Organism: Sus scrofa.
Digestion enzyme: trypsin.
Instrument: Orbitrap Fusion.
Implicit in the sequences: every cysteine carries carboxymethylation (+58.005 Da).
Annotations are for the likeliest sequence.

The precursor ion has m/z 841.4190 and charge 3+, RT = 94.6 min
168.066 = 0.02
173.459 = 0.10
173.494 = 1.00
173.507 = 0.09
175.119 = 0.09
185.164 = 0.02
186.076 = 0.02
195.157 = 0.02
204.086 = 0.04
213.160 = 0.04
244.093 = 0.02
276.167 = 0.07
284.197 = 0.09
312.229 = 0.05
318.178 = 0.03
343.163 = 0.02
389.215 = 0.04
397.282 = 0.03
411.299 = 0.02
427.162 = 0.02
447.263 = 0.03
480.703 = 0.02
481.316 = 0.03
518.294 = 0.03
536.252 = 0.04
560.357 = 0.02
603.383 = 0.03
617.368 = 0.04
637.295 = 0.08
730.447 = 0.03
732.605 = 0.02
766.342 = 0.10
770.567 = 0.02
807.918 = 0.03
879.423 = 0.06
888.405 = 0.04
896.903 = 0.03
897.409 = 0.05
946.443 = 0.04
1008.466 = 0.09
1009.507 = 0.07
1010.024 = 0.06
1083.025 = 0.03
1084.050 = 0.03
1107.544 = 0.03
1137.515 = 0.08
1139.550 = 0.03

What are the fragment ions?
* 766.342 = y7
* 284.197 = b3
* 1008.466 = y9
* 637.295 = y6
* 1137.515 = y10
* 879.423 = y8
* 897.409 = y17^2 M+1
* 389.215 = y4
* 536.252 = y5
* 888.405 = y17-NH3^2
* 946.443 = y18^2
* 896.903 = y17^2
* 447.263 = internal-IYAV
* 397.282 = b4
* 318.178 = y3
* 730.447 = b7
* 343.163 = internal-GVGE

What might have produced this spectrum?
GIIIYAVGVGEANQEELETM[Oxidation]AGNK
Certainty: almost certain, 99%

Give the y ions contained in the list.
y3, y4, y5, y6, y7, y8, y9, y10, y17 and y18.

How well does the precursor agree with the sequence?
theoretical_mz=841.4196; error=-0.7 ppm.

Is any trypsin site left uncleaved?
Zero.

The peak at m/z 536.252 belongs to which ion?
m/z: 536.252 | Ion: y5 | Description: the last 5 residues (MAGNK), charge 1+